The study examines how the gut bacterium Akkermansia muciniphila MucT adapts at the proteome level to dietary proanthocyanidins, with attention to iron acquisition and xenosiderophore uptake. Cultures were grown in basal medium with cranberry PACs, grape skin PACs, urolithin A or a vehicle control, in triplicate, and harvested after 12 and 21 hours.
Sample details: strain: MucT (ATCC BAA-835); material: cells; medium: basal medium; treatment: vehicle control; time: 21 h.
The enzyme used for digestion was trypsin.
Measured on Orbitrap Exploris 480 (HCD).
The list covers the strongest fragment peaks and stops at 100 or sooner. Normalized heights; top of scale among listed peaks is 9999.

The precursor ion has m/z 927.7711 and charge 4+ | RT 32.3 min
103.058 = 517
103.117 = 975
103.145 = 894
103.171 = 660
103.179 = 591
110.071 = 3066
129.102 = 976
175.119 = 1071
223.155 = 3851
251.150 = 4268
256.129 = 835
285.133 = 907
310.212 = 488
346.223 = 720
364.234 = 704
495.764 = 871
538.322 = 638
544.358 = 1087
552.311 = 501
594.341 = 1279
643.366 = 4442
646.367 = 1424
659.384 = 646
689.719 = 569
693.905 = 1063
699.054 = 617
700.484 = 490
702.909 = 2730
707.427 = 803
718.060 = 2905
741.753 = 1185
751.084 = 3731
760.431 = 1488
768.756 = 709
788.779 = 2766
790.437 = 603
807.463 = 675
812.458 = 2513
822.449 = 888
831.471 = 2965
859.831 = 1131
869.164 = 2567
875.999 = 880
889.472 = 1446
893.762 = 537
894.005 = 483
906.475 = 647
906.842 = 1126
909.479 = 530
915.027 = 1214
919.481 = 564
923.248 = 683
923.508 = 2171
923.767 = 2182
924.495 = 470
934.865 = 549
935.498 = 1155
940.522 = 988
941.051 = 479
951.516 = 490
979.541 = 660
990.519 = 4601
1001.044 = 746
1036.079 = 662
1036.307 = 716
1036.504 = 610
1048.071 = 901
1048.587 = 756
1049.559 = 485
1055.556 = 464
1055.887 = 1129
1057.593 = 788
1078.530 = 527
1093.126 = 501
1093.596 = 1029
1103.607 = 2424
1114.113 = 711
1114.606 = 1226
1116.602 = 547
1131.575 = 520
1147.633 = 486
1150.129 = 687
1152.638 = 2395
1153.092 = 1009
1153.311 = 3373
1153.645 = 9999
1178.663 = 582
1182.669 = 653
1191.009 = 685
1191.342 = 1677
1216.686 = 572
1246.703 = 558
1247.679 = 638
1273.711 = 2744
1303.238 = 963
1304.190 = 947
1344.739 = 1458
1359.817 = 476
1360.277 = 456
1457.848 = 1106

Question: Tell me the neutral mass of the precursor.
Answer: Result 3707.055 Da; calc: (m/z − 1.00728) × 4.

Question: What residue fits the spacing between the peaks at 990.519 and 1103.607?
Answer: With a residue mass of 113.084, leucine or isoleucine (L/I) matches the gap of 113.088.

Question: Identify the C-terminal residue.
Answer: R, arginine.

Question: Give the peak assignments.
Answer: {"110.071": "immonium H", "175.119": "y1", "223.155": "a2", "251.150": "b2", "310.212": "internal PLV", "346.223": "b3-H2O", "364.234": "b3", "495.764": "y8++", "544.358": "y4", "552.311": "y9++", "646.367": "b10++", "659.384": "y5", "693.905": "b11-H2O++", "699.054": "b17+++", "702.909": "b11++", "718.060": "b18+++", "751.084": "b19+++", "760.431": "y6", "768.756": "y21+++", "788.779": "b20+++", "807.463": "y15++", "812.458": "b21+++", "831.471": "b22+++", "869.164": "b23+++", "875.999": "y16++", "889.472": "y7", "906.842": "b24+++", "915.027": "b15++", "923.508": "precursor-NH3++++", "940.522": "y17++", "979.541": "b16++", "990.519": "y8", "1048.071": "b17++", "1103.607": "y9", "1152.638": "y21++", "1153.311": "y30+++", "1153.645": "y30+++ 13C", "1178.663": "b31+++", "1182.669": "b20++", "1191.009": "y31+++", "1191.342": "y31+++ 13C", "1216.686": "y10", "1246.703": "b22++", "1273.711": "y11", "1303.238": "b23++", "1344.739": "y12", "1457.848": "y13"}

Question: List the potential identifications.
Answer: HILYTHRIEKLPLVDEHGVLAGLITETDIQKR (0.99)

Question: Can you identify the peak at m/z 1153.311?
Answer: The peak at m/z 1153.311 is the ion y30+++, which here means the last 30 residues (LYTHRIEKLPLVDEHGVLAGLITETDIQKR), charge 3+.

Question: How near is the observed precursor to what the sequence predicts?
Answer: The m/z calculates to 927.7703, so the error is +0.8 ppm.

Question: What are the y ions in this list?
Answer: y1, y4, y5, y6, y7, y8, y9, y10, y11, y12, y13, y15, y16, y17, y21, y30 and y31.

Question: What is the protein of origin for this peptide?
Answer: Inosine-5'-monophosphate dehydrogenase (guaB, B2UQ38), residues 173 to 204.